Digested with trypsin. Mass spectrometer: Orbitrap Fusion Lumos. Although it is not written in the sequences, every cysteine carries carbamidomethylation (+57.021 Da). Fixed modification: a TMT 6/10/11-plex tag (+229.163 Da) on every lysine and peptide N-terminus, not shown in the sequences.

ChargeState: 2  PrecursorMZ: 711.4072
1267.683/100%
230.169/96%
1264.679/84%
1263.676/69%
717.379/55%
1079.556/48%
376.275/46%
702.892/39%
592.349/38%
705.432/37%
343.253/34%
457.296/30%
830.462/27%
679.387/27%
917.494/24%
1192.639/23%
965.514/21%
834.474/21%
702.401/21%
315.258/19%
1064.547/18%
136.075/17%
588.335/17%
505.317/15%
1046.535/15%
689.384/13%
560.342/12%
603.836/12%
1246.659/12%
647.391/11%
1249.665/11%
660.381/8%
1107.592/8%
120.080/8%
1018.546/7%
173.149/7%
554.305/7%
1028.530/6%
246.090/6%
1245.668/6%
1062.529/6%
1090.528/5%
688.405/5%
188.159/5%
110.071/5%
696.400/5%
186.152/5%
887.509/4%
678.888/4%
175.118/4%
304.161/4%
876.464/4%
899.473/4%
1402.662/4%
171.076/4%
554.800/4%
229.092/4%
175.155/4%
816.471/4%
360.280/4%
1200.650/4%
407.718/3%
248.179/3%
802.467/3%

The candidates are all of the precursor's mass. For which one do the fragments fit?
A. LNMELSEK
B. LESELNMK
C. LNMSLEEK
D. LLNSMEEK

Option A: LNMELSEK. b and y ion matches: 14 for A, 4 for B, 10 for C and 6 for D.

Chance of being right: 99%
Fragment matches: [(230.169, "intact tag"), (246.090, "internal NM"), (315.258, "a1"), (343.253, "b1"), (376.275, "y1"), (457.296, "b2"), (505.317, "y2"), (560.342, "a3"), (588.335, "b3"), (592.349, "y3"), (688.405, "y4-NH3"), (689.384, "a4"), (702.401, "precursor-H2O++"), (702.892, "precursor-NH3++"), (705.432, "y4"), (717.379, "b4"), (802.467, "a5"), (816.471, "y5-H2O"), (830.462, "b5"), (834.474, "y5"), (917.494, "b6"), (965.514, "y6"), (1018.546, "a7"), (1028.530, "b7-H2O"), (1046.535, "b7"), (1062.529, "y7-NH3"), (1079.556, "y7")]